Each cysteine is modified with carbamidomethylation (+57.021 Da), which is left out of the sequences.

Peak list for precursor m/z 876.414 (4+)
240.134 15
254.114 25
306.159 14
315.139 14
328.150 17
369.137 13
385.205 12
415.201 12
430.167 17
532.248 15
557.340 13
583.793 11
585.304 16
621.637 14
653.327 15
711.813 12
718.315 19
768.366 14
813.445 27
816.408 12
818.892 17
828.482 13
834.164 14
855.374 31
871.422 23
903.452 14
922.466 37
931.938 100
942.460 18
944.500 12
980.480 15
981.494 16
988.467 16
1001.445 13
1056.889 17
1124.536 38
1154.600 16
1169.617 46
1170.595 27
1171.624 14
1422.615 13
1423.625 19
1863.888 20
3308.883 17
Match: AAWQDWLAQADPSSLPETITELSHHADANDGR, highly likely, 90%
Explained intensity: 45%; Bonds covered: 10 of 31; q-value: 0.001; Protein match: DUF1853 family protein (Rmet_1398, Q1LNJ5); Position in protein: 71-102; Organism: Cupriavidus metallidurans; Measured neutral mass: 3501.627 Da
Identified fragments:
240.134 15 ?
254.114 25 ?
306.159 14 ?
315.139 14 y6-H2O^2+
328.150 17 int. PET
369.137 13 ?
385.205 12 ?
415.201 12 int. DWL
430.167 17 ?
532.248 15 y5
557.340 13 ?
583.793 11 ?
585.304 16 ?
621.637 14 y17^3+
653.327 15 ?
711.813 12 y13^2+
718.315 19 y7
768.366 14 y14^2+
813.445 27 ?
816.408 12 ?
818.892 17 y15^2+
828.482 13 ?
834.164 14 ?
855.374 31 y8
871.422 23 b7
903.452 14 ?
922.466 37 ?
931.938 100 y17^2+
942.460 18 b8
944.500 12 ?
980.480 15 ?
981.494 16 ?
988.467 16 y18^2+
1001.445 13 ?
1056.889 17 ?
1124.536 38 b10-NH3
1154.600 16 ?
1169.617 46 ?
1170.595 27 ?
1171.624 14 ?
1422.615 13 y13
1423.625 19 b13-NH3
1863.888 20 ?
3308.883 17 ?

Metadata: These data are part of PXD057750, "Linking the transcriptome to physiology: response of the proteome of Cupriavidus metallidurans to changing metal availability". The analysed material came from Cupriavidus metallidurans CH34. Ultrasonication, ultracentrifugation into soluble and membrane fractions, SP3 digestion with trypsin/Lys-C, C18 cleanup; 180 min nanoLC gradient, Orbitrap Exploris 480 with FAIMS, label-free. The sample: medium: Tris-buffered mineral salt medium with sodium gluconate. Enzyme used for proteolysis: trypsin. Acquisition: HCD on Orbitrap Exploris 480.